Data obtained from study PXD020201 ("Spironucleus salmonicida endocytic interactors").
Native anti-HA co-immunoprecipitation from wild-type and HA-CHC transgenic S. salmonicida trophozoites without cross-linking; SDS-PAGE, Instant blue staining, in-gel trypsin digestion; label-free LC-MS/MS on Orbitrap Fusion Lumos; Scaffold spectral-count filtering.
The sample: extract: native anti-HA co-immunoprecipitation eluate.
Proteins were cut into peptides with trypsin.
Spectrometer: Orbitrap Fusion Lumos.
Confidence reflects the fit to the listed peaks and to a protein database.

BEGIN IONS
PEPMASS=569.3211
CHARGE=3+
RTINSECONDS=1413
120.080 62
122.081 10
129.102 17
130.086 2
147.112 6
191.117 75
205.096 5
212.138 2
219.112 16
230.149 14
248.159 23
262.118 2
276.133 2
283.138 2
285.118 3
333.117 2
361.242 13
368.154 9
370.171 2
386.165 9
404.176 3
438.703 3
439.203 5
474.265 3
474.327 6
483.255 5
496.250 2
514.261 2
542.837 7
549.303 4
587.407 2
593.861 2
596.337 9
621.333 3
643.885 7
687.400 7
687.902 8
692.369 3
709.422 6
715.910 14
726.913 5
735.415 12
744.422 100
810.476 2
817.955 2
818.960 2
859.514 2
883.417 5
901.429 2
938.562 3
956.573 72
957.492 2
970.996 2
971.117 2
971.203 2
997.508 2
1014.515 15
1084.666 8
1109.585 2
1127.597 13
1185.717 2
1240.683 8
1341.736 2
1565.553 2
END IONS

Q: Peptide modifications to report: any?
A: Nope.

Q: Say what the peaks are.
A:
mz,ion
147.112,y1
248.159,y2
361.242,y3
474.327,y4
587.407,y5
859.514,y8
956.573,y9
1084.666,y10
542.837,y10^2
1185.717,y11
643.885,y12^2
687.400,y13^2
715.910,y14^2
744.422,y15^2
817.955,y16^2
219.112,b2
276.133,b3
129.102,y1-H2O
130.086,y1-NH3
230.149,y2-H2O
938.562,y9-H2O
735.415,y15-H2O^2
191.117,a2
205.096,internal FG
262.118,internal FGG
283.138,internal PNA
370.171,internal PNAS
483.255,internal PNASL
596.337,internal PNASLI
120.080,imm F
687.902,y13^2+i

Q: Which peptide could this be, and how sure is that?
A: AFGGSTTKPNASLIITK
Match probability: 99%
Competing matches: nothing close